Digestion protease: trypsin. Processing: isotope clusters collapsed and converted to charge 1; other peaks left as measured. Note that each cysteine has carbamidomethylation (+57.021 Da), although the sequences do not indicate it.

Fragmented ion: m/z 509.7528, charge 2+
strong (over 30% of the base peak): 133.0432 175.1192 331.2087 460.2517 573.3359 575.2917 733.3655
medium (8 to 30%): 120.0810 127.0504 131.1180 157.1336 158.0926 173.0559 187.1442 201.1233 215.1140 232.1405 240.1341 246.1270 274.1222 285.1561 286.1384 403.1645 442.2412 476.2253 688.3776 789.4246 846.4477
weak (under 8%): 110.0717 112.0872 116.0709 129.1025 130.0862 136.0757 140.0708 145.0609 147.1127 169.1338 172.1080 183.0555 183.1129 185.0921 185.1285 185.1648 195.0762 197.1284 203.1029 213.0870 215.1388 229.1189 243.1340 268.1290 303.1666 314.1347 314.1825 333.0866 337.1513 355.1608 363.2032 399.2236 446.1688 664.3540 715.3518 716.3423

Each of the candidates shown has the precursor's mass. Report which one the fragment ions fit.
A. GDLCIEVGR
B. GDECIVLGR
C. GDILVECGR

The answer is A.

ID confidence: near certain
Peaks accounted for:
| m/z | ion |
|---|---|
| 112.09 | Imm-R-NH3 |
| 133.04 | Imm-C(cam) |
| 145.06 | a2 |
| 158.09 | y1-NH3 |
| 173.06 | b2 |
| 175.12 | y1 |
| 201.12 | internal-DL-CO |
| 215.11 | y2-NH3 |
| 215.14 | internal-IE-CO |
| 229.12 | internal-DL |
| 232.14 | y2 |
| 243.13 | internal-IE |
| 246.13 | internal-LC-CO |
| 268.13 | b3-H2O |
| 274.12 | internal-LC |
| 286.14 | b3 |
| 314.18 | y3-NH3 |
| 331.21 | y3 |
| 399.22 | internal-IEVG |
| 403.16 | internal-CIE |
| 442.24 | y4-H2O |
| 446.17 | b4 |
| 460.25 | y4 |
| 573.34 | y5 |
| 715.35 | y6-H2O |
| 716.34 | y6-NH3 |
| 733.37 | y6 |
| 846.45 | y7 |